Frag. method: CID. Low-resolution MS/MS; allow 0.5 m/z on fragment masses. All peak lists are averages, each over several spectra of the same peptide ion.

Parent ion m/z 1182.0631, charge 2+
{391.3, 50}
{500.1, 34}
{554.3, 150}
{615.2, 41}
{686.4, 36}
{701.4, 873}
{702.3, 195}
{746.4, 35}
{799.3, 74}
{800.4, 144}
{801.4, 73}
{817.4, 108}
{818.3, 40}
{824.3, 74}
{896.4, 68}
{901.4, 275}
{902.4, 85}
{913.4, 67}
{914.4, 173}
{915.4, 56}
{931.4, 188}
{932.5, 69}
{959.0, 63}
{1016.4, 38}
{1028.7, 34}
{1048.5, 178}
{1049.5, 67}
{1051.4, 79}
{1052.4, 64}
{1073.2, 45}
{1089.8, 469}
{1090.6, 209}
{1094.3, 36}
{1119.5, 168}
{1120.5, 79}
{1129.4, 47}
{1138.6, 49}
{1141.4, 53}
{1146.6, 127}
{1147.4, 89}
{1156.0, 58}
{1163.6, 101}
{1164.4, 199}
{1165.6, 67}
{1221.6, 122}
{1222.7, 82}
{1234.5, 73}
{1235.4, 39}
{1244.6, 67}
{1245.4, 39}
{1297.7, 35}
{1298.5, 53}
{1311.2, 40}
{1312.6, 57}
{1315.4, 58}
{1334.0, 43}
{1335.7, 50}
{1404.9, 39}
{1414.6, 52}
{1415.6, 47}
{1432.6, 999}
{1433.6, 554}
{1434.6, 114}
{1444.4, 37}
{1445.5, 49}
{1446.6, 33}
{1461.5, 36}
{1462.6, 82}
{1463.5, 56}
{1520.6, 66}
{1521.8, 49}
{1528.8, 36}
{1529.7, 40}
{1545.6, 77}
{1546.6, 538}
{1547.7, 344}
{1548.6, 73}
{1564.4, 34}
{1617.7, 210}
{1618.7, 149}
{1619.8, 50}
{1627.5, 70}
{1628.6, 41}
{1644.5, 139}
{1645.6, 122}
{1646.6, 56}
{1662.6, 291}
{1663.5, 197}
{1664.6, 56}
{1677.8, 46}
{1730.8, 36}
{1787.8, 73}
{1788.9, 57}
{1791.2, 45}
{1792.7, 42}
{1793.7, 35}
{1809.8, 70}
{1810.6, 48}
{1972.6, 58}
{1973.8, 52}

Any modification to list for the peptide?
No reportable modification.

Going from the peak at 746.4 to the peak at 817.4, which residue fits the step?
With a residue mass of 71.0, alanine (A) matches the gap of 71.0.

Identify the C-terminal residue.
Arginine (R)

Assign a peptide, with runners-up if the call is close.
- FALDEGLANPTDAFTVFYSER - 99%

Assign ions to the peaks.
y3	391.3
y4	554.3
b6-H2O	615.2
y5	701.4
y5 isotope	702.3
b7	746.4
b8-H2O	799.3
y6	800.4
y6 isotope	801.4
b8	817.4
b8 isotope	818.3
y7	901.4
y7 isotope	902.4
b9-H2O	913.4
b9-NH3	914.4
b9-NH3 isotope	915.4
b9	931.4
b9 isotope	932.5
y17++	959.0
y18++	1016.4
y8	1048.5
y8 isotope	1049.5
y9	1119.5
y9 isotope	1120.5
b11	1129.4
y10	1234.5
y10 isotope	1235.4
b12	1244.6
b12 isotope	1245.4
b13-H2O	1297.7
b13-NH3	1298.5
y11	1335.7
y12-H2O	1414.6
y12	1432.6
y12 isotope	1433.6
b14	1462.6
b14 isotope	1463.5
y13-NH3	1529.7
b15-H2O	1545.6
y13	1546.6
y13 isotope	1547.7
y14	1617.7
y14 isotope	1618.7
y15	1730.8
y16	1787.8
y16 isotope	1788.9
b17-NH3	1792.7
b17-NH3 isotope	1793.7
b17	1809.8

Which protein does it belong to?
Aminoacylase-1A (Acy1a, Q6AYS7), residues 171 to 191 (shared; other genes: 1).